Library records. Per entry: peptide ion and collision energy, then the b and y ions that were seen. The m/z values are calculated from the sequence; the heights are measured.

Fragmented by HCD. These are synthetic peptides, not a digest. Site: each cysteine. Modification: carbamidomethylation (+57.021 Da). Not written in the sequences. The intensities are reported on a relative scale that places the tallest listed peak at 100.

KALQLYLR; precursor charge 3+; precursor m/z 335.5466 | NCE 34
144.6051 (1) y2 2+
175.1190 (85) y1
200.1394 (11) b2
221.1446 (1) b4 2+
226.1368 (3) y3 2+
288.2030 (100) y2
313.2234 (32) b3
441.2820 (9) b4
451.2664 (96) y3
554.3661 (3) b5
564.3504 (21) y4

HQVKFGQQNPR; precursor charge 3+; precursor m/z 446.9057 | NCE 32
175.1190 (100) y1
266.1248 (55) b2
272.1717 (50) y2
320.6819 (7) b5 2+
365.1932 (32) b3
386.2146 (30) y3
487.7620 (31) y8 2+
514.2732 (66) y4
534.2727 (9) b9 2+
537.2961 (8) y9 2+
601.3254 (9) y10 2+
642.3318 (19) y5
699.3533 (82) y6
846.4217 (68) y7
974.5167 (23) y8

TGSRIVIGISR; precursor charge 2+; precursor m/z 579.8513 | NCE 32
159.0764 (17) b2
175.1190 (100) y1
246.1084 (4) b3
262.1510 (18) y2
375.2350 (8) y3
392.7374 (6) b8 2+
402.2096 (44) b4
432.2565 (55) y4
500.8167 (9) y9 2+
515.2936 (11) b5
529.3275 (5) y10 2+
545.3406 (52) y5
614.3621 (19) b6
644.4090 (70) y6
727.4461 (22) b7
757.4930 (71) y7
784.4676 (47) b8
897.5516 (44) b9
984.5837 (44) b10